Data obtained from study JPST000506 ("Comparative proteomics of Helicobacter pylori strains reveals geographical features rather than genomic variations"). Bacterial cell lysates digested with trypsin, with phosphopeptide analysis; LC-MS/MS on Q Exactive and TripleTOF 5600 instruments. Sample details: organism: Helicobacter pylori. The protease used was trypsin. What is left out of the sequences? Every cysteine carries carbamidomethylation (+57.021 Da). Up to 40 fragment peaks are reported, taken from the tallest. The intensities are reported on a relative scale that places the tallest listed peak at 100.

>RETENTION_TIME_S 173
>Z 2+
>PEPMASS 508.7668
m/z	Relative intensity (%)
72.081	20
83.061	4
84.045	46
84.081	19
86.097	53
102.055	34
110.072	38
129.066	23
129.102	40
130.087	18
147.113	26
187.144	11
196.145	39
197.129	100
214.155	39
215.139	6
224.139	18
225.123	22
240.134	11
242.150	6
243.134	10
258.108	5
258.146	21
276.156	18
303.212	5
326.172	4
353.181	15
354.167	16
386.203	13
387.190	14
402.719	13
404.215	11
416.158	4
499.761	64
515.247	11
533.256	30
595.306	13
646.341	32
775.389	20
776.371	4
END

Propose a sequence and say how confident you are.
QIELEQEK
Confidence: secure, 99%
Also possible: none

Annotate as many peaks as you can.
immonium E-18 at 84.045 | immonium K-17 at 84.081 | immonium L/I at 86.097 | immonium E at 102.055 | y_1-18 at 129.102 | y_1-17 at 130.087 | y_1 at 147.113 | a_2 at 214.155 | int IE-28 at 215.139 | b_2-18 at 224.139 | b_2-17 at 225.123 | b_2 at 242.150 | int IE at 243.134 | int EQ at 258.108 | y_2-18 at 258.146 | y_2 at 276.156 | b_3-18 at 353.181 | b_3-17 at 354.167 | y_3-18 at 386.203 | y_3-17 at 387.190 | y_3 at 404.215 | p-18^2 at 499.761 | y_4-18 at 515.247 | y_4 at 533.256 | b_5-18 at 595.306 | y_5 at 646.341 | y_6 at 775.389

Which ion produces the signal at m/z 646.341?
Ion y_5 is the peak at m/z 646.341: the last 5 residues (LEQEK), charge 1+.

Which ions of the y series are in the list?
y1, y2, y3, y4, y5 and y6.

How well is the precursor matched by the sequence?
Taking 508.7666 as the calculated m/z, the error equals +0.4 ppm.

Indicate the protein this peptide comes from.
DUF874 family protein (HPKE_03110, A0A7G1HNC6, Helicobacter pylori), residues 126 to 133 (not unique: other genes encoding it, 45).